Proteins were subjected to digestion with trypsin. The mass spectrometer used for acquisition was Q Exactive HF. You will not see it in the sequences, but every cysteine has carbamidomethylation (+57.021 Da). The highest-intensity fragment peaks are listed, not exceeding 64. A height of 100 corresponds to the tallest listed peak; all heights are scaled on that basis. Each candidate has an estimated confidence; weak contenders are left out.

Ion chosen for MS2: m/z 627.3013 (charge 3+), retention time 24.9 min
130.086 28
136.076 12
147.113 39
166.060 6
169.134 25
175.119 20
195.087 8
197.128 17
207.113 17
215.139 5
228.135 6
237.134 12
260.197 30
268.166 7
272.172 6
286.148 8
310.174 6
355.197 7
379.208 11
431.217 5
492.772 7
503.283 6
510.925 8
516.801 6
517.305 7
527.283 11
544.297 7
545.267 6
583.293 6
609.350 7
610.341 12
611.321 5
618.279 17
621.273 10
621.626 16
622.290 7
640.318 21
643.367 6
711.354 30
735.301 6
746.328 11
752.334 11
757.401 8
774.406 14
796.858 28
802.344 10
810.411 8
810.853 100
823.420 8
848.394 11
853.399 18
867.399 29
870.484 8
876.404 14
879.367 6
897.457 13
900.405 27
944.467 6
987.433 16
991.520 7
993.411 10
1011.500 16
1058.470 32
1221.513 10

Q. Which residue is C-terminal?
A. The residue is lysine (K).

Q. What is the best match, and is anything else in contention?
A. SFDRDNSGNIDRNELK (very strong, 99%)

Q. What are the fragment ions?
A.
| m/z | ion |
|---|---|
| 130.086 | y1-NH3 |
| 147.113 | y1 |
| 207.113 | a2 |
| 260.197 | y2 |
| 503.283 | y4 |
| 510.925 | y13+++ |
| 621.273 | b5 |
| 621.626 | parent-NH3+++ |
| 735.301 | b6 |
| 746.328 | b13++ |
| 774.406 | y6 |
| 802.344 | b14-NH3++ |
| 810.853 | b14++ |
| 867.399 | b15++ |
| 870.484 | y7-NH3 |
| 879.367 | b8 |
| 993.411 | b9 |
| 1221.513 | b11 |
Another precursor seems to contribute: VHGHIVNINSVAGHEAAR (3+), giving y1 175.119, b2 237.134, b4 431.217, b5 544.297, y5 583.293, y6 640.318, b6 643.367, y7 711.354, y9 897.457, y10 1011.500